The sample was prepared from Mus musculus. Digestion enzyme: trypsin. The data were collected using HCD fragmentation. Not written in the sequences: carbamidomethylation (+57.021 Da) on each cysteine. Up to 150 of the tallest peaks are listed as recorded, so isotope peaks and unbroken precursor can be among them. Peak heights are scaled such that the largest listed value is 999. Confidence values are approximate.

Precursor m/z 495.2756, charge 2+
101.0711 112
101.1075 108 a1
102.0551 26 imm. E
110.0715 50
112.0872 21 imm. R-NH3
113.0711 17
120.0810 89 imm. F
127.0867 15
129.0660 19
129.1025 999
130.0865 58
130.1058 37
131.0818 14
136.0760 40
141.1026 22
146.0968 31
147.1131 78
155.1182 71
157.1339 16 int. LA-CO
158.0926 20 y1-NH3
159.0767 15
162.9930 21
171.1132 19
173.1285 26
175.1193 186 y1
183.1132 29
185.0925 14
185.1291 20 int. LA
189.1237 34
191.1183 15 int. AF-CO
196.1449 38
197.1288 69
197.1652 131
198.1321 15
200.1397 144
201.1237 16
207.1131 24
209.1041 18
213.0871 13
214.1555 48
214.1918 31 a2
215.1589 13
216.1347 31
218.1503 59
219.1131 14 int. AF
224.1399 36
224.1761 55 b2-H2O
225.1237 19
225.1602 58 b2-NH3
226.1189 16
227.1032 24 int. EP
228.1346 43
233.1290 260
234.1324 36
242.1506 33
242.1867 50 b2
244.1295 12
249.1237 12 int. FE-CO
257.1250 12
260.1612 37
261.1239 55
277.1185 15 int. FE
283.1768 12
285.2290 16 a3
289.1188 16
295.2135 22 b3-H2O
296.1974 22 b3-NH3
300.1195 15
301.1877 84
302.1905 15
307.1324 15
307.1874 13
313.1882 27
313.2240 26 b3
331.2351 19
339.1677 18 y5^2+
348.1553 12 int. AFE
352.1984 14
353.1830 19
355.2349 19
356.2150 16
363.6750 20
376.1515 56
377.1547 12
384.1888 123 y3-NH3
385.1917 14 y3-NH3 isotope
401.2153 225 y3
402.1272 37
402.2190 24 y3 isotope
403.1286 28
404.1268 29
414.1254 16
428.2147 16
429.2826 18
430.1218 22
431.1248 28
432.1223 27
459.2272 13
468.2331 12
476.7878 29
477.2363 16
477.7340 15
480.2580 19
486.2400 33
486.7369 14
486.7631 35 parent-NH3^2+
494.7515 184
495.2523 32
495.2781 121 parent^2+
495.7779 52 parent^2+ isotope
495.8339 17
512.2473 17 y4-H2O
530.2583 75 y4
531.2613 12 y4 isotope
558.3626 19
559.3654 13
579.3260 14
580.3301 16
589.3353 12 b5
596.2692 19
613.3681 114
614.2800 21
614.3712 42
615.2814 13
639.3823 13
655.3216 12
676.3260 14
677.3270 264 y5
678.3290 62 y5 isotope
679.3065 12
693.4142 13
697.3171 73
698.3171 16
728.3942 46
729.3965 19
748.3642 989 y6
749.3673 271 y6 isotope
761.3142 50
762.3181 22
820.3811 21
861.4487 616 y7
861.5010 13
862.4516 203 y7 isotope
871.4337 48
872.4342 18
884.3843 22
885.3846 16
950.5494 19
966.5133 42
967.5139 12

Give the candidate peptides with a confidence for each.
KLAFEPER - almost certain, 99%

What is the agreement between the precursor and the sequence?
The theoretical value, m/z 495.2744, yields a relative error of +2.5 ppm.

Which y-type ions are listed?
y1, y3, y4, y5, y6 and y7.

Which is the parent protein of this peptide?
Zinc-alpha-2-glycoprotein (Azgp1, Q64726), residues 240 to 247.

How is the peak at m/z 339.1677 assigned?
m/z 339.1677, ion y5^2+, the last 5 residues (FEPER), charge 2+.